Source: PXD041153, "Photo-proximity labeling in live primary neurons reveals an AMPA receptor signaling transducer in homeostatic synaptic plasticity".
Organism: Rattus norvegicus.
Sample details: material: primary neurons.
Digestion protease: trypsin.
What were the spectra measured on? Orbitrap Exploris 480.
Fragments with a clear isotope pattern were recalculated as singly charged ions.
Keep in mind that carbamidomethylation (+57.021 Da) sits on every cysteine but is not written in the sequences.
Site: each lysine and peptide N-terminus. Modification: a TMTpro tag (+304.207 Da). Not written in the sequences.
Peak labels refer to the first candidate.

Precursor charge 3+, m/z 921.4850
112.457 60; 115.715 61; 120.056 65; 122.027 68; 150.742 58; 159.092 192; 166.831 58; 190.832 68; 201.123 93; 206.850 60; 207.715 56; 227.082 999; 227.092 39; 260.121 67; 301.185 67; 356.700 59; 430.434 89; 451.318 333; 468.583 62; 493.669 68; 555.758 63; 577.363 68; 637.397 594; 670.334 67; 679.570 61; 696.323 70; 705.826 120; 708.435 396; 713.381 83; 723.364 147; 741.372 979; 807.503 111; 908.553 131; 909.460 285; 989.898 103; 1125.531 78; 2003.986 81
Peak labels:
451.318	y1 +K
637.397	y2 +W
708.435	y3 +A
807.503	y4 +V
908.553	y5 +T
670.334	b3 +YDS
741.372	b4 +A
909.460	b6 +PA
1125.531	b8 +TD
723.364	b4-H2O
713.381	a4
201.123	int. TV
159.092	W immonium
Proposed sequence: YDSAPATDGSGTALGWTVAWK
Confidence: high, 90%
Could also be: -
Modifications: only the fixed ones
Chemical formula: C113[13C]14H190N26[15N]4O38
Calculated monoisotopic mass: 2761.4208 Da
Mass error: +4.5 ppm
Explained intensity: 58%
Bonds covered: 9 of 20
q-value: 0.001
Protein match: Streptavidin (P22629)
Location: 84-104
Protein's organism: Streptomyces avidinii
Observed mass: 2761.433 Da